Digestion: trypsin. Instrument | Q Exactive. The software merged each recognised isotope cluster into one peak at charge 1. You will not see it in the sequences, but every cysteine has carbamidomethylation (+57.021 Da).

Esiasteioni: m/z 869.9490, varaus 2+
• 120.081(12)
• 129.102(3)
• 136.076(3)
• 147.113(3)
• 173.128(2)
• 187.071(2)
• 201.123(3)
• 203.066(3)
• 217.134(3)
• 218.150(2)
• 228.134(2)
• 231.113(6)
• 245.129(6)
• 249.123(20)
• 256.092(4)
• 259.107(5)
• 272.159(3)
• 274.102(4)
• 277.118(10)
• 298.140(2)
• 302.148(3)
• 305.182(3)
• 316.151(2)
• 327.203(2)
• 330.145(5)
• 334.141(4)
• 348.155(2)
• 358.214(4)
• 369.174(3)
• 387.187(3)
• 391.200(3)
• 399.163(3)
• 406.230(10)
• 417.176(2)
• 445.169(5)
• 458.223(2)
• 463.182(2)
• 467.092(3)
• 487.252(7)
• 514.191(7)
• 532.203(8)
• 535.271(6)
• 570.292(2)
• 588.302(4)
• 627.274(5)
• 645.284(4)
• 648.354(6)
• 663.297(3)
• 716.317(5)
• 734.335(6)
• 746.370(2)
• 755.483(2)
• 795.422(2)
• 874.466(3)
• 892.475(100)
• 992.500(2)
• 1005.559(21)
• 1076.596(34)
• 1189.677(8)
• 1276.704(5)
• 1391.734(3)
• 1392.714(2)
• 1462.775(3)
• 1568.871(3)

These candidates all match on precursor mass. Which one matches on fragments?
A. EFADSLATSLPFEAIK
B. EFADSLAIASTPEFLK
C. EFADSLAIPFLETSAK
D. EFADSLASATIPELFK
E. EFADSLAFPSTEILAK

Answer: C
How many b and y ions does each candidate match? 12 for A, 13 for B, 19 for C, 12 for D and 13 for E.

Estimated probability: 99%
Explained peaks:
  120.081 F immonium
  129.102 y1-H2O
  147.113 y1
  187.071 internal AD
  201.123 y2-NH3
  203.066 internal DS
  217.134 internal PF-CO
  218.150 y2
  245.129 internal PF
  249.123 a2
  256.092 internal ADS-H2O
  259.107 b2-H2O
  272.159 internal SLA
  274.102 internal ADS
  277.118 b2
  298.140 internal DSL-H2O
  305.182 y3
  316.151 internal DSL
  330.145 b3-H2O
  334.141 internal FAD
  348.155 b3
  358.214 internal IPF
  387.187 internal ADSL
  406.230 y4
  445.169 b4-H2O
  463.182 b4
  487.252 internal PFLE
  532.203 b5-H2O
  535.271 y5
  588.302 internal PFLET
  645.284 b6-H2O
  648.354 y6
  663.297 b6
  716.317 b7-H2O
  734.335 b7
  795.422 y7
  874.466 y8-H2O
  892.475 y8
  1005.559 y9
  1076.596 y10
  1189.677 y11
  1276.704 y12
  1391.734 y13
  1462.775 y14